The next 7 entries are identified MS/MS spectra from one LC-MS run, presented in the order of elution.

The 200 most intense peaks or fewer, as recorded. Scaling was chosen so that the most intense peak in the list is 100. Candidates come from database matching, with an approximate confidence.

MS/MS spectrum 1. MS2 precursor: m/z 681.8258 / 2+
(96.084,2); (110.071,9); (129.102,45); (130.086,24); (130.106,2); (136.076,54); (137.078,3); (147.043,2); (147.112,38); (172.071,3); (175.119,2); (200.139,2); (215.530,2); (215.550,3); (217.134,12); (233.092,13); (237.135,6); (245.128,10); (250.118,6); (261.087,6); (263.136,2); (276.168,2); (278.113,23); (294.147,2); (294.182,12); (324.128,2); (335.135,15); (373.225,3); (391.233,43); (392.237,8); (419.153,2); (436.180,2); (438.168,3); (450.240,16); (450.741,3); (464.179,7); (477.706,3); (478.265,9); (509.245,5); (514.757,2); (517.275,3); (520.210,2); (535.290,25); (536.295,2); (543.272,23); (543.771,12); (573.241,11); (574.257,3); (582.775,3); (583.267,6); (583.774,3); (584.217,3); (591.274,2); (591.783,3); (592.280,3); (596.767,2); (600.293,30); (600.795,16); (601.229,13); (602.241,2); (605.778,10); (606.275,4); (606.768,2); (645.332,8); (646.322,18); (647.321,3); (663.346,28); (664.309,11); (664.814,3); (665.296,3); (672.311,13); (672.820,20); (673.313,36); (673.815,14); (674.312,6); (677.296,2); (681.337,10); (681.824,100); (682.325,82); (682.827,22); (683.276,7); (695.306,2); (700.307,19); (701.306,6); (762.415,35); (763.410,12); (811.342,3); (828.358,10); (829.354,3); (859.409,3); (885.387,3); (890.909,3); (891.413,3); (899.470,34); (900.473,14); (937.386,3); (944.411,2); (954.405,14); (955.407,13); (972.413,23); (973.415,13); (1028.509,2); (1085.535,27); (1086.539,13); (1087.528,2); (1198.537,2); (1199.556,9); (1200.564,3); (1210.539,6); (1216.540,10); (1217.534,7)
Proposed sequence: YNGEHVQGSPFK [confident, 99%]
Modified residues: none
Intensity explained: 87%
Bonds covered: 11 of 11
Peaks accounted for: y1 (147.11), y2 (294.18), y3 (391.23), y4 (478.27), y5 (535.29), y6 (663.35), y7 (762.42), y8 (899.47), y8 2+ (450.24), y9 (1028.51), y9 2+ (514.76), y10 (1085.54), y10 2+ (543.27), y11 2+ (600.29), b2 (278.11), b3 (335.14), b4 (464.18), b5 (601.23), b6 (700.31), b7 (828.36), b8 (885.39), b9 (972.41), b11 (1216.54), y1-H2O (129.10), y1-NH3 (130.09), y2-H2O (276.17), y3-H2O (373.23), y5-H2O (517.28), y6-H2O (645.33), y6-NH3 (646.32), y11-NH3 2+ (591.78), b2-NH3 (261.09), b5-NH3 (584.22), b7-NH3 (811.34), b9-H2O (954.41), b9-H2O 2+ (477.71), b11-H2O (1198.54), a2 (250.12), a4 (436.18), a5 (573.24), a6 (672.31), precursor-H2O 2+ (672.82), precursor-NH3 2+ (673.31), precursor 2+ (681.82), int. NG (172.07), int. PF-CO (217.13), int. HV (237.14), int. PF (245.13), int. GEH (324.13), imm. H (110.07), imm. Y (136.08), y1-H2O iso1 (130.11), imm. Y iso1 (137.08), y3 iso1 (392.24), y8 2+ iso1 (450.74), y5 iso1 (536.30), y10 2+ iso1 (543.77), y11-NH3 2+ iso1 (592.28), y11 2+ iso1 (600.80), y6-NH3 iso1 (647.32), precursor-NH3 2+ iso1 (673.82), precursor-NH3 2+ iso2 (674.31), precursor 2+ iso1 (682.33), precursor 2+ iso2 (682.83), b6 iso1 (701.31), b7 iso1 (829.35), y8 iso1 (900.47), b9-H2O iso1 (955.41), b9 iso1 (973.42), y10 iso1 (1086.54), b11 iso1 (1217.53)

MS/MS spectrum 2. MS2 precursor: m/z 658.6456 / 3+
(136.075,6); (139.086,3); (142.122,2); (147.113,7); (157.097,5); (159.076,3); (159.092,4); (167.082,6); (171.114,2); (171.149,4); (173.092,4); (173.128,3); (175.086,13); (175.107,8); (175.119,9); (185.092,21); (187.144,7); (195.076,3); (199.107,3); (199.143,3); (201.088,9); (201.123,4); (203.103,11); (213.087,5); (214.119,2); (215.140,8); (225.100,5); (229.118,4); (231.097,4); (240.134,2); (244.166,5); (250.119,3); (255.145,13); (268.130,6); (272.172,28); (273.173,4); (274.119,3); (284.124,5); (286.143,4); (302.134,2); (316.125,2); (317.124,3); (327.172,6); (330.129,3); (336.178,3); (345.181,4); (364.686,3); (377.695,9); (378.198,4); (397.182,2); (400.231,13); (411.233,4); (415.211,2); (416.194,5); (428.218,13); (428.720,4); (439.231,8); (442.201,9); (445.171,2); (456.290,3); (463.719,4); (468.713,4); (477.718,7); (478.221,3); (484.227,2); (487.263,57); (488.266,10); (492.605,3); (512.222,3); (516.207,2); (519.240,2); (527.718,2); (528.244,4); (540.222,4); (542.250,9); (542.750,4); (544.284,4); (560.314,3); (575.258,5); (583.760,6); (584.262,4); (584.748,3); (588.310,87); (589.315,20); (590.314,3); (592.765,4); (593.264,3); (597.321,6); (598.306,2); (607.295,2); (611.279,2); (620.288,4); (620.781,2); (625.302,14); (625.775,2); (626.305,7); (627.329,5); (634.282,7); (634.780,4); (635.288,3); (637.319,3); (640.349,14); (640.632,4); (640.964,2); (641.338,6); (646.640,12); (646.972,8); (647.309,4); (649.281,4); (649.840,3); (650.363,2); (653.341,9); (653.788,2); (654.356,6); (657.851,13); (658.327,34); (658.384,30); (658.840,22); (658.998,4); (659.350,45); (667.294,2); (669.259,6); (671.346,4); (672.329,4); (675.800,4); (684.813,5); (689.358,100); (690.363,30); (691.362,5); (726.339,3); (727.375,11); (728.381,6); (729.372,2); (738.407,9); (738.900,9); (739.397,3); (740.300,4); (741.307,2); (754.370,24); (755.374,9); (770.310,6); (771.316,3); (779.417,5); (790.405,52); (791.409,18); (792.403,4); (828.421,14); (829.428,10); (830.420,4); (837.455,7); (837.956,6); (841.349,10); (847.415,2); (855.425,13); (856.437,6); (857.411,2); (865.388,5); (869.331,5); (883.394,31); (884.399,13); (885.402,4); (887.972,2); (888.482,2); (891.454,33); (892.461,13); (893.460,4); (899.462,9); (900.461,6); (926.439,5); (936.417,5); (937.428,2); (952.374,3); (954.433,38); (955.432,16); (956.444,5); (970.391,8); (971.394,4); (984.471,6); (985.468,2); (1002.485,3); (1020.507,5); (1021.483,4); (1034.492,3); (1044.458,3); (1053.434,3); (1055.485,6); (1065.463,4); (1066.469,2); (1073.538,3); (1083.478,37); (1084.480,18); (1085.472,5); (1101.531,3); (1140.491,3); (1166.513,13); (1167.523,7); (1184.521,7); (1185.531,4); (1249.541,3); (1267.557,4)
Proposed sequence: LTSHWEEAETTTTSQPR [confident, 99%]
Modified residues: none
Intensity explained: 56%
Bonds covered: 12 of 16
Peaks accounted for: y1 (175.12), y2 (272.17), y3 (400.23), y4 (487.26), y5 (588.31), y6 (689.36), y6 2+ (345.18), y7 (790.41), y8 (891.45), b2 (215.14), b4 (439.23), b7 (883.39), b7 2+ (442.20), b8 (954.43), b8 2+ (477.72), b9 (1083.48), b10 (1184.52), b10 2+ (592.77), y2-NH3 (255.15), y5-NH3 2+ (286.14), y6-H2O (671.35), y6-NH3 (672.33), y6-H2O 2+ (336.18), y9-H2O (1002.49), b5-H2O (607.30), b7-H2O (865.39), b8-H2O (936.42), b8-H2O 2+ (468.71), b9-H2O (1065.46), b10-H2O (1166.51), b10-H2O 2+ (583.76), b11-H2O (1267.56), b11-H2O 2+ (634.28), b12-H2O 2+ (684.81), a2 (187.14), a4 (411.23), a8 (926.44), a9 (1055.49), int. EA-CO (173.09), int. TT-CO (175.11), int. TT-H2O (185.09), int. EA (201.09), int. TT (203.10), int. ET-H2O (213.09), int. SH (225.10), int. ET (231.10), int. AET-H2O (284.12), int. AET (302.13), int. EEA (330.13), int. WEE (445.17), int. TSHW (512.22), int. WEEA (516.21), int. SHWE (540.22), imm. W (159.09), y2 iso1 (273.17), b8 2+ iso1 (478.22), y4 iso1 (488.27), b10-H2O 2+ iso1 (584.26), y5 iso1 (589.32), y5 iso2 (590.31), b10 2+ iso1 (593.26), b11-H2O 2+ iso1 (634.78), y6 iso1 (690.36), y6 iso2 (691.36), y7 iso1 (791.41), b7 iso1 (884.40), b7 iso2 (885.40), y8 iso1 (892.46), y8 iso2 (893.46), b8-H2O iso1 (937.43), b8 iso1 (955.43), b8 iso2 (956.44), b9-H2O iso1 (1066.47), b9 iso1 (1084.48), b10-H2O iso1 (1167.52), b10 iso1 (1185.53)

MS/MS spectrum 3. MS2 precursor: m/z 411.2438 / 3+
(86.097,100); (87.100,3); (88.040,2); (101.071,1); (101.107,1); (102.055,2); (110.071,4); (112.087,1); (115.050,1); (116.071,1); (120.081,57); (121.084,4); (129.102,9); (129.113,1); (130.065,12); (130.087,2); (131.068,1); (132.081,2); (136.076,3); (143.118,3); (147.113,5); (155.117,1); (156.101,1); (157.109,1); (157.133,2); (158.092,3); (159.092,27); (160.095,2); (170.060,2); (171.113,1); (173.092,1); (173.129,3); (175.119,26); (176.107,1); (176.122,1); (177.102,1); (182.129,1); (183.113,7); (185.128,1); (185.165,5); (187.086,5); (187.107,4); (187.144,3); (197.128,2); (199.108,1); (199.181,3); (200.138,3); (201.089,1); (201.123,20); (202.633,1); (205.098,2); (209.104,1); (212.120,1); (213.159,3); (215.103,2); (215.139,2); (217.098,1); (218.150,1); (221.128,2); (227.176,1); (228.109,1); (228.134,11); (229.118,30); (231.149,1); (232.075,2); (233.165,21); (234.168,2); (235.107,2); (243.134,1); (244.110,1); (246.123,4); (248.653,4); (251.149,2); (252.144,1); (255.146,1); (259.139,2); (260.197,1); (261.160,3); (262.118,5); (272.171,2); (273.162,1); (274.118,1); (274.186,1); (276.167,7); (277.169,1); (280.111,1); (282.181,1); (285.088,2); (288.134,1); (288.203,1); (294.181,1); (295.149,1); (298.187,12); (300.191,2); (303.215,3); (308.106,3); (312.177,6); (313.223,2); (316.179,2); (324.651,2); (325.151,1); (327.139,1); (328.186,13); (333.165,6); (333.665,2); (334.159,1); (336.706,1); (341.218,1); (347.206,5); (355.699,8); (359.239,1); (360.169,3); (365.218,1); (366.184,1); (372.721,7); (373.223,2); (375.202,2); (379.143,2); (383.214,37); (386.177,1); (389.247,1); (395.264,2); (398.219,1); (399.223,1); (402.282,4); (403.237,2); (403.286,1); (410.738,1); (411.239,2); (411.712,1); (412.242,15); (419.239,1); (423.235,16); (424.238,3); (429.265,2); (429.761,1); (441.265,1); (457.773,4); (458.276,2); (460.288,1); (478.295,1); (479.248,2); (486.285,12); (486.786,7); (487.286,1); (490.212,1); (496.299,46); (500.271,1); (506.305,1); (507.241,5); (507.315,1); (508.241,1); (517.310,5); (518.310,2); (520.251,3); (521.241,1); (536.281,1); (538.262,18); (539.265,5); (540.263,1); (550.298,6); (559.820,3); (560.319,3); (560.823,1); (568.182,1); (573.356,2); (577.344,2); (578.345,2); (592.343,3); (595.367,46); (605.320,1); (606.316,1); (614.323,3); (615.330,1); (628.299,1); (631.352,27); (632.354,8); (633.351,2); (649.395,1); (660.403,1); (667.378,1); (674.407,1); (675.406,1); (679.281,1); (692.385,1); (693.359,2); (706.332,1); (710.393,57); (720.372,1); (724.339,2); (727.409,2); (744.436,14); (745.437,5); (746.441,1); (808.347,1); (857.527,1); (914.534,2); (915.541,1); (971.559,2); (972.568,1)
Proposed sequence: LFGGLINDVKR [confident, 99%]
Modified residues: none
Intensity explained: 39%
Bonds covered: 10 of 10
Peaks accounted for: y1 (175.12), y2 (303.22), y3 (402.28), y4 (517.31), y5 (631.35), y5 2+ (316.18), y6 (744.44), y6 2+ (372.72), y7 (857.53), y7 2+ (429.27), y8 (914.53), y8 2+ (457.77), y9 (971.56), y9 2+ (486.29), y10 2+ (559.82), b2 (261.16), b4 (375.20), y1-H2O (157.11), y1-NH3 (158.09), y5-NH3 (614.32), y6-NH3 (727.41), a2 (233.17), a4 (347.21), int. GGL (228.13), int. FGG (262.12), int. LIN (341.22), imm. L/I (86.10), imm. D (88.04), imm. K (101.11), imm. R-NH3 (112.09), imm. F (120.08), imm. R (129.11), imm. L/I iso1 (87.10), imm. F iso1 (121.08), y1 iso1 (176.12), a2 iso1 (234.17), y6 2+ iso1 (373.22), y3 iso1 (403.29), y8 2+ iso1 (458.28), y9 2+ iso1 (486.79), y9 2+ iso2 (487.29), y4 iso1 (518.31), y10 2+ iso1 (560.32), y10 2+ iso2 (560.82), y5-NH3 iso1 (615.33), y5 iso1 (632.35), y5 iso2 (633.35), y6 iso1 (745.44), y6 iso2 (746.44), y8 iso1 (915.54), y9 iso1 (972.57)
Probably co-isolated: KAC(+57.02)FWDFTR, 3+, precursor 410.86. Ions: b2 (200.14), y2 (276.17), b3 (360.17), y3 (423.24), b4 (507.24), y4 (538.26), y5 (724.34), b6 (808.35)

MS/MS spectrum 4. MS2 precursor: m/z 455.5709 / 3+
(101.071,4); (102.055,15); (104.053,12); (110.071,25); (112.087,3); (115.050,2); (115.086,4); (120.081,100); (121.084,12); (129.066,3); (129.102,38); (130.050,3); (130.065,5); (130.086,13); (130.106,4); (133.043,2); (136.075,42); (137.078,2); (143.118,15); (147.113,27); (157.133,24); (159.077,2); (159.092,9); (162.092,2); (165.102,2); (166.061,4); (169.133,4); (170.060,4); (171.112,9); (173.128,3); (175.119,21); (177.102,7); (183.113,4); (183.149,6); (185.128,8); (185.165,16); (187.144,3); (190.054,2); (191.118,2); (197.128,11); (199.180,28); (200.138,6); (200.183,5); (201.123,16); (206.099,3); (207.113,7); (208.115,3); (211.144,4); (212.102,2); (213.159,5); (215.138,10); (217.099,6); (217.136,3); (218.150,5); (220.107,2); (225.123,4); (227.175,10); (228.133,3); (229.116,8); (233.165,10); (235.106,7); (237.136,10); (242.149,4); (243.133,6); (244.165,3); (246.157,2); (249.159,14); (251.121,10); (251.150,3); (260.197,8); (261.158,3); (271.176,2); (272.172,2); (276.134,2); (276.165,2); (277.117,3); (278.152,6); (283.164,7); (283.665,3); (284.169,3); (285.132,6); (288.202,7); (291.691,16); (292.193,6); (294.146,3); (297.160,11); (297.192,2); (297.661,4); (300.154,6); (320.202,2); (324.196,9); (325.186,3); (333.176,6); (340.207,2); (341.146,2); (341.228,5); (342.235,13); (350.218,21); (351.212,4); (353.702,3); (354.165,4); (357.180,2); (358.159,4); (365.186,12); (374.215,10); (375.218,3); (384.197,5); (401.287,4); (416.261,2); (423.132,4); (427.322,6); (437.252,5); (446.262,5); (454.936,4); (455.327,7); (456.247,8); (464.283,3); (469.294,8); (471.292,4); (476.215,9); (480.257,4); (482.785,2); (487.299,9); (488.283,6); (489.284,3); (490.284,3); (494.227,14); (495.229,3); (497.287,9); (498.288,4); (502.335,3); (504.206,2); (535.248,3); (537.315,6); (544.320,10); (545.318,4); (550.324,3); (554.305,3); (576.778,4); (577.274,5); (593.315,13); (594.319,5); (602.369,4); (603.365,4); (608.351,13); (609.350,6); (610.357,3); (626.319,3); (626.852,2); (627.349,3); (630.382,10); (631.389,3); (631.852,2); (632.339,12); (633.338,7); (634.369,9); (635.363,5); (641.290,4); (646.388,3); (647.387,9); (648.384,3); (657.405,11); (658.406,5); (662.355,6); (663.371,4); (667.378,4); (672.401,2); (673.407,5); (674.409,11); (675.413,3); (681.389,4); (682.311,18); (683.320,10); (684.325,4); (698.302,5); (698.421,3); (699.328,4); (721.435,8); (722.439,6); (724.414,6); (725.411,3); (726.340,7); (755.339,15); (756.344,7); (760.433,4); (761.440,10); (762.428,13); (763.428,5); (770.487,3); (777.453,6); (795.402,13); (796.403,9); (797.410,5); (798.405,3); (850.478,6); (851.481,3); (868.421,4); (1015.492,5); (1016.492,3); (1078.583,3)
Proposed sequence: IVHFIGGFESMK [confident, 99%]
Modified residues: none
Intensity explained: 29%
Bonds covered: 10 of 11
From protein: Strictosidine synthase conserved region domain-containing protein (100118395, A0A7M7G615)
Residues: 334-345
Species: Nasonia vitripennis
Peaks accounted for: y1 (147.11), y2 (278.15), y3 (365.19), y4 (494.23), y5 (641.29), y7 (755.34), y8 (868.42), y9 (1015.49), y10 2+ (576.78), y11 2+ (626.32), b2 (213.16), b3 (350.22), b4 (497.29), b7 (724.41), y1-H2O (129.10), y1-NH3 (130.09), y4-H2O (476.22), y6-NH3 2+ (341.15), b7-H2O 2+ (353.70), a2 (185.17), a4 (469.29), int. IGG (228.13), imm. E (102.06), imm. M (104.05), imm. H (110.07), imm. F (120.08), imm. F iso1 (121.08), y4 iso1 (495.23), b4 iso1 (498.29), b7 iso1 (725.41), y7 iso1 (756.34), y9 iso1 (1016.49)
Probably co-isolated: VALDLEIAAYRK, 3+, precursor 454.60. Ions: b2 (171.11), y4 (537.32), y5 (608.35), y6 (721.44), y7 (850.48), y9 (1078.58)

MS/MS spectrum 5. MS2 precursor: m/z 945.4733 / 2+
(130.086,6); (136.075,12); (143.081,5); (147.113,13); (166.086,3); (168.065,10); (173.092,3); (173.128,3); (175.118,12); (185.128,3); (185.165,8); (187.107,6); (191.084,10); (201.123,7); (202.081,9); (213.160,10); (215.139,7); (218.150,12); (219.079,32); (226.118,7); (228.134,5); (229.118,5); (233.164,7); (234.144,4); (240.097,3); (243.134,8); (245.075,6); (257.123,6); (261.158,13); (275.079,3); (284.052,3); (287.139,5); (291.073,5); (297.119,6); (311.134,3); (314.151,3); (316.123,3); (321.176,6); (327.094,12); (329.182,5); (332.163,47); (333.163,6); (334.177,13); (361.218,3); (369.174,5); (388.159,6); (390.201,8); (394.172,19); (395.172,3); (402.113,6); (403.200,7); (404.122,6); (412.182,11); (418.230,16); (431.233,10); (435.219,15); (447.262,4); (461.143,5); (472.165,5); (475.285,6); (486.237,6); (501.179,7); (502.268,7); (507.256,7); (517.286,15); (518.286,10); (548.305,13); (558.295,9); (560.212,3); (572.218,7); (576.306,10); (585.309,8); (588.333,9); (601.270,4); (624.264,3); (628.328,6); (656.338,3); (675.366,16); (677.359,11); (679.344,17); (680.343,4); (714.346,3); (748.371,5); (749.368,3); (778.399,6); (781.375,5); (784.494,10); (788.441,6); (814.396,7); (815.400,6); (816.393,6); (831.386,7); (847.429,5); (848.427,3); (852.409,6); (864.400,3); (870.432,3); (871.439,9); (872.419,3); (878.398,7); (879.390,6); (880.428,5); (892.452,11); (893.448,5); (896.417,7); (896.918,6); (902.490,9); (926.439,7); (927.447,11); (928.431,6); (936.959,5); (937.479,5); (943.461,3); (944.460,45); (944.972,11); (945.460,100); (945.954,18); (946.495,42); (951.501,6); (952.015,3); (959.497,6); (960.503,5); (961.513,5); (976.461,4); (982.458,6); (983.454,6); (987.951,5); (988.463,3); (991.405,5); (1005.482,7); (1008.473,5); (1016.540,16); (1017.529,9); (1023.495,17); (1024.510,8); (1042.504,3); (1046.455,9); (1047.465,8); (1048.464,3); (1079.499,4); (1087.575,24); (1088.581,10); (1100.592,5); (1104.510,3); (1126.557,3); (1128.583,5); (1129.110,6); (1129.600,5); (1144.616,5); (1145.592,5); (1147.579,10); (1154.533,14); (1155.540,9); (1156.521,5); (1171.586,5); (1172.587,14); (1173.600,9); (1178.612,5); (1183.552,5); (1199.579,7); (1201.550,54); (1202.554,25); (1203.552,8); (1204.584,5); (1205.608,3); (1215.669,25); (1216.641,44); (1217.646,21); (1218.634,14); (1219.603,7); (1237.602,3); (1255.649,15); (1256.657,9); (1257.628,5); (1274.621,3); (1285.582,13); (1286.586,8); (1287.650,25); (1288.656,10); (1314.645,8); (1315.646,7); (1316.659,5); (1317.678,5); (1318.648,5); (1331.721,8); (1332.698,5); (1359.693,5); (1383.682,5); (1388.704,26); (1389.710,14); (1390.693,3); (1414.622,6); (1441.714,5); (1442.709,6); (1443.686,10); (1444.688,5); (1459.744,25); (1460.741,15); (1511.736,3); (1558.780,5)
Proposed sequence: SVFLEIPLTHETEC(+57.02)SK [probable, 90%]
Modified residues: carbamidomethylation on C14
Intensity explained: 15%
Bonds covered: 11 of 15
Peaks accounted for: y1 (147.11), y2 (234.14), y3 (394.17), y5 (624.26), y8 (991.41), y9 (1104.51), y10 (1201.55), y10 2+ (601.27), y11 (1314.65), y12 (1443.69), y14 2+ (852.41), b2 (187.11), b3 (334.18), b4 (447.26), b5 (576.31), b15 2+ (872.42), y1-NH3 (130.09), y10-H2O (1183.55), b5-H2O (558.30), b12-H2O 2+ (675.37), a5 (548.31), precursor-NH3 2+ (936.96), y3 iso1 (395.17), y10 iso1 (1202.55), y10 iso2 (1203.55), y11 iso1 (1315.65), y11 iso2 (1316.66), y12 iso1 (1444.69)

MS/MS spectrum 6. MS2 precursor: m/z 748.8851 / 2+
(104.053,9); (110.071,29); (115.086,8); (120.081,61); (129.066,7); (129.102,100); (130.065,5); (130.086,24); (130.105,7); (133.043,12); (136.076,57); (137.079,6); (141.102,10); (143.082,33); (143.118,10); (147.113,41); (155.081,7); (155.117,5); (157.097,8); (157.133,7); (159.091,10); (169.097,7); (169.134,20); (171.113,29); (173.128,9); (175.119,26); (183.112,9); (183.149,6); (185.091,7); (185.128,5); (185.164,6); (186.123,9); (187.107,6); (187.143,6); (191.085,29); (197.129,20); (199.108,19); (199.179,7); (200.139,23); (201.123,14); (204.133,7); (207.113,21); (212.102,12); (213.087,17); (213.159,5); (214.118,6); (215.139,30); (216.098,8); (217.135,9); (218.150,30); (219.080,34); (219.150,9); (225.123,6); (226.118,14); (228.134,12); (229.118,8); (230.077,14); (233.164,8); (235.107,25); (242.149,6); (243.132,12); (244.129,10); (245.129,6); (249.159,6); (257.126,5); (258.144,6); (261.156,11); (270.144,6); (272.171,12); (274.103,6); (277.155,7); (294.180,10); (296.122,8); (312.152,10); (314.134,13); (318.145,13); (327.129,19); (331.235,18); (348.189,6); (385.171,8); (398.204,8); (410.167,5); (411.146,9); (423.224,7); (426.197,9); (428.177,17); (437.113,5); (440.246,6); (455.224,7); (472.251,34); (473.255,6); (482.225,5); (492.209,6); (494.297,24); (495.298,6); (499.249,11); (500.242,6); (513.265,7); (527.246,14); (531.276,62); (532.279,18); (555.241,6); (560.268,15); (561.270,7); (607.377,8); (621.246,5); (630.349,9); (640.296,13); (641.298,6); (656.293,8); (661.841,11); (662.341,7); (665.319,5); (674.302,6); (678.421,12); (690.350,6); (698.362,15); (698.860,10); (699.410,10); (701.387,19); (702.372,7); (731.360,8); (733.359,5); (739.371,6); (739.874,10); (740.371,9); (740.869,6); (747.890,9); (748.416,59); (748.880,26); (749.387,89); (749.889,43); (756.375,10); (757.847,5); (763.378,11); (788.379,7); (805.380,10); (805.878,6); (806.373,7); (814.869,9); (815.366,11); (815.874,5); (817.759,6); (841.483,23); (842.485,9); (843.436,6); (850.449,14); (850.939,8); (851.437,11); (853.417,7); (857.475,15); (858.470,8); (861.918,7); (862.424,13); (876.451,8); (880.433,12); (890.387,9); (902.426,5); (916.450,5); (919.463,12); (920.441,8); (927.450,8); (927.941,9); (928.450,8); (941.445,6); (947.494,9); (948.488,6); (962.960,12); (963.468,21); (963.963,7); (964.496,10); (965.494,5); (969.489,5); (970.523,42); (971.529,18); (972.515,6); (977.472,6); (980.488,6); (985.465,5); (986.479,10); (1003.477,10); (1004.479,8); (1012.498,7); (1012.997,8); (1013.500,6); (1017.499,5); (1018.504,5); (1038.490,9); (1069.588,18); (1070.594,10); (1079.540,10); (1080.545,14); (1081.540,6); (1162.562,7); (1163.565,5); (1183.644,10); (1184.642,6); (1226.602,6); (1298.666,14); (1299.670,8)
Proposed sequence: TPDNVEYAIYLAK [confident, 99%]
Modified residues: none
Intensity explained: 32%
Bonds covered: 12 of 12
Peaks accounted for: y1 (147.11), y2 (218.15), y3 (331.24), y4 (494.30), y5 (607.38), y6 (678.42), y7 (841.48), y8 (970.52), y9 (1069.59), y10 (1183.64), y11 (1298.67), y12 2+ (698.36), b2 (199.11), b3 (314.13), b4 (428.18), b5 (527.25), b6 (656.29), b8 (890.39), b9 (1003.48), y1-H2O (129.10), y1-NH3 (130.09), y2-H2O (200.14), y2-NH3 (201.12), b3-H2O (296.12), b4-H2O (410.17), b4-NH3 (411.15), b9-H2O (985.47), a2 (171.11), a5 (499.25), precursor-H2O 2+ (739.87), precursor 2+ (748.88), int. PDN (327.13), int. YAI (348.19), int. PDNV (426.20), int. PDNVE (555.24), imm. Y (136.08), y1-H2O iso1 (130.11), imm. Y iso1 (137.08), y4 iso1 (495.30), y12 2+ iso1 (698.86), precursor-H2O 2+ iso1 (740.37), precursor-H2O 2+ iso2 (740.87), y7 iso1 (842.49), y8 iso1 (971.53), b9 iso1 (1004.48), y9 iso1 (1070.59), y10 iso1 (1184.64), y11 iso1 (1299.67)
Probably co-isolated: DKPVPVDVNDFC(+57.02)GVAVPGTEK, 3+, precursor 748.37. Ions: b2 (244.13), y5 (531.28), y6 (630.35), y7 (701.39), y9 (857.48), y10 (1017.50), b10 (1079.54), b11 (1226.60)

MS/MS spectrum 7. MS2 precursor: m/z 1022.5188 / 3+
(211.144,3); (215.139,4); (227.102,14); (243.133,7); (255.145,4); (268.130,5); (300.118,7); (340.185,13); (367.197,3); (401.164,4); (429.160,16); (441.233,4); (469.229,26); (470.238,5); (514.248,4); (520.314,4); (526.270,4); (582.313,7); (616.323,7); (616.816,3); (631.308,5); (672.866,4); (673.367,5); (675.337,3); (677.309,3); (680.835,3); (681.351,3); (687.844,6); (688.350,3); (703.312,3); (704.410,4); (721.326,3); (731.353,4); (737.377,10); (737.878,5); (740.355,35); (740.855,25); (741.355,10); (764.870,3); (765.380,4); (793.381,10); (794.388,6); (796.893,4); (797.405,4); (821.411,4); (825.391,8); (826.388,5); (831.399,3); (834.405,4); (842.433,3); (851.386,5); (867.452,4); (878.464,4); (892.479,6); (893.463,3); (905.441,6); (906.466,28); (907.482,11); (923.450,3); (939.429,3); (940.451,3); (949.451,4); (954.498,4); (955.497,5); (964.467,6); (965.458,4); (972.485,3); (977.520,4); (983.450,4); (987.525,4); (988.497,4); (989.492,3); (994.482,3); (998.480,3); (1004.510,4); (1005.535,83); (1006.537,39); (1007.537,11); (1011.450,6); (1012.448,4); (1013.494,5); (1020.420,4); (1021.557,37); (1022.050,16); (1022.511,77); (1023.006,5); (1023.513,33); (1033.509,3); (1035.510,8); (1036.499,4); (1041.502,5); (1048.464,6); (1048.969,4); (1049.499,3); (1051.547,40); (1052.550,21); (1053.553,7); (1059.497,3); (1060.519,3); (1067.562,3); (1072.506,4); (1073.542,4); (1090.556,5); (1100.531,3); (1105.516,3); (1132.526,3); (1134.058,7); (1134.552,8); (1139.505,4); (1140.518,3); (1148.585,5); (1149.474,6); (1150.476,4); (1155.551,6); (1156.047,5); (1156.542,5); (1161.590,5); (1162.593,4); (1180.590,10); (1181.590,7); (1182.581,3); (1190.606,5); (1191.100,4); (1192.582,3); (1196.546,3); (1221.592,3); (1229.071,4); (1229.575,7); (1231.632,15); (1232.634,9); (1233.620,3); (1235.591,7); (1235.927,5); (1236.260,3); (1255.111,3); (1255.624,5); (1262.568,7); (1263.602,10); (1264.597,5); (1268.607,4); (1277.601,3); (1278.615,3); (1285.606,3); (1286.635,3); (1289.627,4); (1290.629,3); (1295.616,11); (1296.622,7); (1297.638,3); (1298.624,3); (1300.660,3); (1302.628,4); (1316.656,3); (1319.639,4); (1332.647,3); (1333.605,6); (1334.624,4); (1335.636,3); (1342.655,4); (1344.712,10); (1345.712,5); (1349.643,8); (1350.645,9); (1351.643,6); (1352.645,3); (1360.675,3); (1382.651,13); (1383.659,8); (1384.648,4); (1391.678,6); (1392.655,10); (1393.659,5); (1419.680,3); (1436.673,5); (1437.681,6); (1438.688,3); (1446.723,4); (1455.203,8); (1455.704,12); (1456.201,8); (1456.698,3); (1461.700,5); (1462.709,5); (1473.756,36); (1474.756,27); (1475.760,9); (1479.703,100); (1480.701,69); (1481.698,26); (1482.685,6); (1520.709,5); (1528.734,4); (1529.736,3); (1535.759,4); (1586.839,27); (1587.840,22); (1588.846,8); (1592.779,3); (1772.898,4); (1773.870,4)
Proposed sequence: LAQDDLHIVPELEIPSDEPSYMLELAK [confident, 99%]
Modified residues: none
Intensity explained: 58%
Bonds covered: 12 of 26
From protein: Large ribosomal subunit protein uL4m (A0A7M7PVX8)
Residues: 182-208
Species: Nasonia vitripennis
Peaks accounted for: y8 (954.50), y9 (1051.55), y10 (1180.59), y11 (1295.62), y12 (1382.65), y13 (1479.70), y13 2+ (740.36), y14 (1592.78), y14 2+ (796.89), b7 (793.38), b8 (906.47), b9 (1005.54), b11 (1231.63), b11 2+ (616.32), b12 (1344.71), b12 2+ (672.87), b13 (1473.76), b13 2+ (737.38), b14 (1586.84), y11-H2O (1277.60), y13-H2O (1461.70), y13-H2O 2+ (731.35), b9-H2O (987.53), precursor 3+ (1022.51), int. IP (211.14), int. EL-CO (215.14), int. PE (227.10), int. EL (243.13), int. PSD (300.12), int. PEL (340.19), int. PSDE (429.16), int. PELE (469.23), int. PELEI (582.31), int. PSYMLE (721.33), b12 2+ iso1 (673.37), b13 2+ iso1 (737.88), y13 2+ iso1 (740.86), y13 2+ iso2 (741.36), b7 iso1 (794.39), y8 iso1 (955.50), b9 iso1 (1006.54), b9 iso2 (1007.54), y9 iso1 (1052.55), y9 iso2 (1053.55), y10 iso1 (1181.59), b11 iso1 (1232.63), y11-H2O iso1 (1278.62), y11 iso1 (1296.62), b12 iso1 (1345.71), y12 iso1 (1383.66), y13-H2O iso1 (1462.71), b13 iso1 (1474.76), b13 iso2 (1475.76), y13 iso1 (1480.70), y13 iso2 (1481.70), b14 iso1 (1587.84), b14 iso2 (1588.85)
Probably co-isolated: GKPEGM(+15.99)PFQMFIFVSPIQGEPMAYTSR, 3+, precursor 1021.16. Ions: y7 (825.39), y9 (1011.45), y10 (1139.51), y12 (1349.64), y13 (1436.67), y14 (1535.76)

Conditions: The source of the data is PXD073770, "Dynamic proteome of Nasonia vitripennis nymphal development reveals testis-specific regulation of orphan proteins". Source organism: Nasonia vitripennis. Digestion protease: trypsin. The peptides were measured on Q Exactive HF.